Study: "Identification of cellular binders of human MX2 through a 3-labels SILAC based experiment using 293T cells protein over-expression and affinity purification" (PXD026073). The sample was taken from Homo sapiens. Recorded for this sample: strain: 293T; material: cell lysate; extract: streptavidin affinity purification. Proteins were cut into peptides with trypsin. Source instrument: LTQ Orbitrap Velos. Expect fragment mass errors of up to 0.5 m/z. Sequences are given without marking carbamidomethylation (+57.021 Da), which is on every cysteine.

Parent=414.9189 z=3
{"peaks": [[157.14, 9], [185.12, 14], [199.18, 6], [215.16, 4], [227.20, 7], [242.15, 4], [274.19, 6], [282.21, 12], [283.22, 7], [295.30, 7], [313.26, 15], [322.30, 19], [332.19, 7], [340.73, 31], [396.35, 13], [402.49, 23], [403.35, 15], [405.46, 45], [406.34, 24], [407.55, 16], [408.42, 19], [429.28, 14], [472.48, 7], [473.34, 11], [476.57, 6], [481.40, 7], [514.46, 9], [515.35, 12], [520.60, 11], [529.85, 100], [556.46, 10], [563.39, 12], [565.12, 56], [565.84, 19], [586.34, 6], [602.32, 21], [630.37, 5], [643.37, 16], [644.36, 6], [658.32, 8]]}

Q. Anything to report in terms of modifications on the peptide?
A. Yes. On the peptide: a heavy SILAC label on K4, a heavy SILAC label on K7 and a heavy SILAC label on R10.

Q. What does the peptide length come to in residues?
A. Number of residues: 10.

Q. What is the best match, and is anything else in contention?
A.
1) LALK(+8.01)EDK(+8.01)FPR(+10.01): secure

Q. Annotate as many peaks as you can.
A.
529.85: y8^2 or b9^2
565.12: y9^2
405.46: y6^2
340.73: y5^2
429.28: y3
185.12: y1 or b2
396.35: y6-H2O^2
563.39: b5
282.21: y2
473.34: y7^2
556.46: y9-H2O^2
157.14: a2
481.40: b8^2
472.48: b8-H2O^2
215.16: y3^2

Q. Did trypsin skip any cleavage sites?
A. It has none.